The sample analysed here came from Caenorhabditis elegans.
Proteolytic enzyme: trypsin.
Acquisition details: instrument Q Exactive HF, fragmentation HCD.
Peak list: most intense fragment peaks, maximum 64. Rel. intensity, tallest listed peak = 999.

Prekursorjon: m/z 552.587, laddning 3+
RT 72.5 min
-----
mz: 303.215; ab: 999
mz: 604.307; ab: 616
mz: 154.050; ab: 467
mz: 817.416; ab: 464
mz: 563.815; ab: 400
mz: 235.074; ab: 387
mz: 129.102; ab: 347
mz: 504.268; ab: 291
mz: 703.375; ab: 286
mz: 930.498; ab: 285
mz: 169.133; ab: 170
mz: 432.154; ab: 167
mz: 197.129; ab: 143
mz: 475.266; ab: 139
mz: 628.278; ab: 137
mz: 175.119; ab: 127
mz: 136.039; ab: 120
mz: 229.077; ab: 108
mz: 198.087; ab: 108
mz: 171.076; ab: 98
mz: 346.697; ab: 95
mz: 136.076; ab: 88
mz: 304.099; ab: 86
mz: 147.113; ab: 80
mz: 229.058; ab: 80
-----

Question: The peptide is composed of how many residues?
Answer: The peptide is 14 residues long.

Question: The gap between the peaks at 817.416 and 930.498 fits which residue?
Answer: Between the peaks lies a gap of 113.082, matching leucine or isoleucine (L/I), for which the residue mass is 113.084.

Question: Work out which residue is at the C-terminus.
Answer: Arginine, i.e. R.

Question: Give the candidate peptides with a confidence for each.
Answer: SM(+15.99)S(+79.97)QPVLNVEGDKR [strong, 90%]; else S(+79.97)M(+15.99)SQPVLNVEGDKR [very weak, 10%]

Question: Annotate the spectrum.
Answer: internal PV-CO 169.133, b2-CH4SO 171.076, y1 175.119, internal PV 197.129, b2 235.074, y2 303.215, b3-H3PO4 304.099, b4-H3PO4 432.154, y4 475.266, y10++ 563.815, y5 604.307, b6-H3PO4 628.278, y6 703.375, y7 817.416, y8 930.498

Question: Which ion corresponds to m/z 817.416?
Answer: m/z 817.416 = y7; the last 7 residues (NVEGDKR), charge 1+.

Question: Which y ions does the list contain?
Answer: y1, y2, y4, y5, y6, y7, y8 and y10.

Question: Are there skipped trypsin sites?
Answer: 1, on the C-terminal side of K13.